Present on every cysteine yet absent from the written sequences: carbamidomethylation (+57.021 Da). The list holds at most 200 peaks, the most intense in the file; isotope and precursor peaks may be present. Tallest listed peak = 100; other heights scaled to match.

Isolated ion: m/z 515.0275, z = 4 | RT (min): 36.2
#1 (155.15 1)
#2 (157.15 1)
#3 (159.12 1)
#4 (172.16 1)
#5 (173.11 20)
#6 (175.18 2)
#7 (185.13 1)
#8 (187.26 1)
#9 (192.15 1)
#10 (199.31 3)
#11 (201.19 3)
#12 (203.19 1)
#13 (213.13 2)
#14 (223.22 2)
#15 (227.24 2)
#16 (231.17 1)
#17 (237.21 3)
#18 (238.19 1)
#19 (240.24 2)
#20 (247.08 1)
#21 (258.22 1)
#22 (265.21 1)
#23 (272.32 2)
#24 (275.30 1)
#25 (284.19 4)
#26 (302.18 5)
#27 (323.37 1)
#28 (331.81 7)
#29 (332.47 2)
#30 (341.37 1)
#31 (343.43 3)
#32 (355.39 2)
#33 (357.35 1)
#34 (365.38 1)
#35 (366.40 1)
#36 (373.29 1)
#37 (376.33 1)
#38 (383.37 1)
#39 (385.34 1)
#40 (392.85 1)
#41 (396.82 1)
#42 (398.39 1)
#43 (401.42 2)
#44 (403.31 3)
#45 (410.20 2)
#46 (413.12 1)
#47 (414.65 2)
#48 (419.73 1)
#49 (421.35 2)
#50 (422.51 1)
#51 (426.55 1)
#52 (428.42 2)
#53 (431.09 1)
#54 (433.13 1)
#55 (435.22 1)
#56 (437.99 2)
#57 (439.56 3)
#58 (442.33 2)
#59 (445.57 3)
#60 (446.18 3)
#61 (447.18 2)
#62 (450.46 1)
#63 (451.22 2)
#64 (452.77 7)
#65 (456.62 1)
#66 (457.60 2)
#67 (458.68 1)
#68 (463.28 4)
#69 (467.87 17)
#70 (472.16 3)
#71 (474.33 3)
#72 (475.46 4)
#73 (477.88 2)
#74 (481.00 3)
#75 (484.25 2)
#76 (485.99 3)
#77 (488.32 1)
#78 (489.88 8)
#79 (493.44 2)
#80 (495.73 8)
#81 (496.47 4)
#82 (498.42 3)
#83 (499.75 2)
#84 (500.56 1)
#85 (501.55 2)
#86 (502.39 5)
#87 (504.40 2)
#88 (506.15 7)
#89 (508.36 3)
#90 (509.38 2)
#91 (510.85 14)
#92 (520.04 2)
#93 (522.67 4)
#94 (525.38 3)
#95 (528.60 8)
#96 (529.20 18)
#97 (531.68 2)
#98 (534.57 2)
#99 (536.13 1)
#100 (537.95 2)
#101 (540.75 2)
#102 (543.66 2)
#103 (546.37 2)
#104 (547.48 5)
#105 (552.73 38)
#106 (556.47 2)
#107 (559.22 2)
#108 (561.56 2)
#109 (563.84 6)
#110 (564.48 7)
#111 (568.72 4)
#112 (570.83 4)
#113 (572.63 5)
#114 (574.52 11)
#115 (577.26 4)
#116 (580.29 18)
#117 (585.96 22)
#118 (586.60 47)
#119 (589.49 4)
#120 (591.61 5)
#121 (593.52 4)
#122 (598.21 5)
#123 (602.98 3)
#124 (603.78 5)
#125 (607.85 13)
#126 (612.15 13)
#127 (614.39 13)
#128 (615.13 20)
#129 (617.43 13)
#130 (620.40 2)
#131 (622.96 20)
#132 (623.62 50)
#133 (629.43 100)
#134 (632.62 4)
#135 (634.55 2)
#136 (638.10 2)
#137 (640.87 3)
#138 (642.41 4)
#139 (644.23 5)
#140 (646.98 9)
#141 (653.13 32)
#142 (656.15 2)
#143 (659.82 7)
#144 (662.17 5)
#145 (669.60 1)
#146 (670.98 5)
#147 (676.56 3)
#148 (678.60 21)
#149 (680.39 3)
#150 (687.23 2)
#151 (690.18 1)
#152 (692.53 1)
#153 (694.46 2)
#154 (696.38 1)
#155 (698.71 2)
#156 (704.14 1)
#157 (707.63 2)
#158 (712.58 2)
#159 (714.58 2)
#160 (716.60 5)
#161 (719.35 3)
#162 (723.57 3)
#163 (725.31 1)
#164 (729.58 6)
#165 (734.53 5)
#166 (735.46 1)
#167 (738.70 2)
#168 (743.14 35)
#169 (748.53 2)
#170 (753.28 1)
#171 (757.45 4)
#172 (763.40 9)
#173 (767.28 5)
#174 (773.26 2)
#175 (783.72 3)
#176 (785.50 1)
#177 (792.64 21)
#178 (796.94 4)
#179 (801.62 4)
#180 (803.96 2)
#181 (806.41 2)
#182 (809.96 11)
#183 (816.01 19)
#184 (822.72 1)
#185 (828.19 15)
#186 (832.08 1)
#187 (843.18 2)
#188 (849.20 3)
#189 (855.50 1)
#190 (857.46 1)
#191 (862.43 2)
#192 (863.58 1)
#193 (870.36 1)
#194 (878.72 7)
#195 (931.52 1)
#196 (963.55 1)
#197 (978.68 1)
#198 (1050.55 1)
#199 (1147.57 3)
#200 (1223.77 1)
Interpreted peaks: y1 = 175.18; y4 = 525.38; y9++ = 563.84; y10++ = 614.39; y11++ = 678.60; y12++ = 743.14; y13++ = 792.64; y13+++ = 528.60; y14++ = 828.19; y14+++ = 552.73; y15+++ = 585.96; y16+++ = 629.43; y17+++ = 653.13; b2 = 173.11; b3 = 302.18; b4 = 403.31; b5 = 474.33; precursor-H2O++++ = 510.85
Top hit: TAETAVEKTVHVEHPRPR, 0.99
Molecular formula: C88H145N29O28
Theoretical neutral mass: 2056.0814 Da
Precursor error: -0.2 ppm
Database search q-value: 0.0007
Species: Pogona vitticeps
Order taken from the database: V10-H14, P15-P17

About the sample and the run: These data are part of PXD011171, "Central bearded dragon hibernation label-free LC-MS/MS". Sample organism: Pogona vitticeps. The proteins had been digested by trypsin. MS instrument: Orbitrap Fusion Lumos. Fragment masses are of low resolution, good to about 0.5 m/z.